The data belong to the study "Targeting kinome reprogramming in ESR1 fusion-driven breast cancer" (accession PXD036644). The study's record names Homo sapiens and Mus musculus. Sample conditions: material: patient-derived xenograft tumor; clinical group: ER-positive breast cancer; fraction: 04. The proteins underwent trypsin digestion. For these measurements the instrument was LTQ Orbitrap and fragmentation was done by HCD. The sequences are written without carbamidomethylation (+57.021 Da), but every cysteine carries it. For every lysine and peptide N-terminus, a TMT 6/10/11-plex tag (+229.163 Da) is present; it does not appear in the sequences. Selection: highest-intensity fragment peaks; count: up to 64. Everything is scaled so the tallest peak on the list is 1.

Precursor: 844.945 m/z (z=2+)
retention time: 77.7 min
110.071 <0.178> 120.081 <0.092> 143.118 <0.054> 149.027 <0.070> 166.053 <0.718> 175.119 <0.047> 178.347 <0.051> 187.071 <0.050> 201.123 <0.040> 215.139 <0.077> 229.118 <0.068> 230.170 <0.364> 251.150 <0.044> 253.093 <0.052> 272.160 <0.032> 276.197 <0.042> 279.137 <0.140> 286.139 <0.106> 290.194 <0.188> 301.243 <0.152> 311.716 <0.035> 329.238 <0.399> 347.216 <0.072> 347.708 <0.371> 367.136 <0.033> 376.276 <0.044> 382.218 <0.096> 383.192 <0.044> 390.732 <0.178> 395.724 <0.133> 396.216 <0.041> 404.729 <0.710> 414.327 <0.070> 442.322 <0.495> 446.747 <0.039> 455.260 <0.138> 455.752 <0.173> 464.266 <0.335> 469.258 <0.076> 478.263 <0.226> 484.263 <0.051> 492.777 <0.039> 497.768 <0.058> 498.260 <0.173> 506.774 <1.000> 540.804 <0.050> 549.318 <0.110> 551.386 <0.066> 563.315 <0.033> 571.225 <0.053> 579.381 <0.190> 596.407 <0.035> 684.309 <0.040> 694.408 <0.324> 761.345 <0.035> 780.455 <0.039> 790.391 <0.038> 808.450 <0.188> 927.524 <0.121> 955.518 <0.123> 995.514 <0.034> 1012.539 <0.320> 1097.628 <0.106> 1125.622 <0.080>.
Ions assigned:
m/z 506.774: b7(2+)
m/z 166.053: y1
m/z 442.322: b2
m/z 329.238: b1
m/z 230.170: tag ion
m/z 694.408: b4
m/z 1012.539: b7
m/z 478.263: b6(2+)
m/z 579.381: b3
m/z 808.450: b5
m/z 110.071: imm H
m/z 498.260: b7-NH3(2+)
m/z 301.243: a1
m/z 279.137: y2
m/z 955.518: b6
m/z 927.524: a6
m/z 286.139: internal VEG
m/z 1097.628: a8
m/z 120.081: imm F
m/z 1125.622: b8
m/z 215.139: y2-CH4SO
m/z 469.258: b6-H2O(2+)
m/z 414.327: a2
m/z 229.118: internal VE
m/z 551.386: a3
m/z 497.768: b7-H2O(2+)
m/z 253.093: internal HD
m/z 187.071: internal EG
m/z 251.150: internal IH
m/z 201.123: internal VE-CO
m/z 780.455: a5
m/z 995.514: b7-NH3
m/z 563.315: b8(2+)
m/z 367.136: internal HDN
m/z 272.160: y3-CH4SO
Matches: {"VIHDNFGIVEGLM(+15.99)": 0.99}
PTMs: oxidation on M13
Chemical formula: C73[13C]4H122N17[15N]O22S
Backbone bonds with an ion: 10 of 12
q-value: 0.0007
Residues whose order the peaks leave open: V9-G11